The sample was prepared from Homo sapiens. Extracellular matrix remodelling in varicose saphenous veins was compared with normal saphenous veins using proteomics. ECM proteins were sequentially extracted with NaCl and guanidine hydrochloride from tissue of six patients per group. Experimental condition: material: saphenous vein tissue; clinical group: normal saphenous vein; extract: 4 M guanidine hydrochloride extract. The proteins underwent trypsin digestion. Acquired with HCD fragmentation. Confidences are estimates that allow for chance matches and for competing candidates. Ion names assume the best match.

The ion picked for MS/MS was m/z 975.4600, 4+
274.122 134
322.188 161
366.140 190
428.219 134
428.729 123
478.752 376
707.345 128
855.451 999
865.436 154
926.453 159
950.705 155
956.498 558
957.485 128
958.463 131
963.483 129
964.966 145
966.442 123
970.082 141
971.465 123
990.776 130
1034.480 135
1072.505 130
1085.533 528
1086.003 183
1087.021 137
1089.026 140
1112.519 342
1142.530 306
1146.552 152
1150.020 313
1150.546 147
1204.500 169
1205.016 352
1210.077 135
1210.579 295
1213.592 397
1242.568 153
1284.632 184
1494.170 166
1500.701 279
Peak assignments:
y2	322.188
y7	855.451
y8	956.498
y8(2+)	478.752
y9	1085.533
y10	1213.592
y11	1284.632
y12(2+)	707.345
y13	1500.701
y28(2+)	1494.170
b4	428.219
b19(2+)	963.483
b22(2+)	1150.020
y22-17(2+)	1242.568
int. AAM	274.122
Likeliest peptide: TPTQEQLLAAAMAAARGEDEDEVSEAQETPDHAIFR at M+1 0.80